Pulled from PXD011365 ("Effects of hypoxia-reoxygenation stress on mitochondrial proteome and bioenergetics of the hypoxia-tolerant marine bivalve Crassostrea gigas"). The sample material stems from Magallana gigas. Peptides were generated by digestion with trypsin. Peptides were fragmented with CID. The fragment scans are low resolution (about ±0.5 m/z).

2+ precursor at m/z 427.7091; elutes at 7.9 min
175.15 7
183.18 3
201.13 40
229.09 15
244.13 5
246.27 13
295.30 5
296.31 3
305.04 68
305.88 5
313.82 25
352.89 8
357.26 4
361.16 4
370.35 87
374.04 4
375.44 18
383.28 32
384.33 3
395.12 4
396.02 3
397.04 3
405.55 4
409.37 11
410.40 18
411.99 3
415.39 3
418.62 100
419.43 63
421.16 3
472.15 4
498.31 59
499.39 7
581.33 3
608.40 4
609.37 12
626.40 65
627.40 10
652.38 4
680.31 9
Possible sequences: {"DLQDHAR": 0.99}
Mods: none; Theoretical neutral mass: 853.4042 Da; Mass error: -0.7 ppm; Intensity explained: 68%; Measured neutral mass: 853.404 Da; Residues the ladder does not order: none
Assigned peaks:
mz,ion
175.15,y1+
246.27,y2+
383.28,y3+
498.31,y4+
626.40,y5+
313.82,y5++
370.35,y6++
229.09,b2+
357.26,b3+
472.15,b4+
609.37,b5+
680.31,b6+
608.40,y5-H2O+
201.13,a2+
581.33,a5+
652.38,a6+
418.62,precursor-H2O++
384.33,y3+ 13C
499.39,y4+ 13C
627.40,y5+ 13C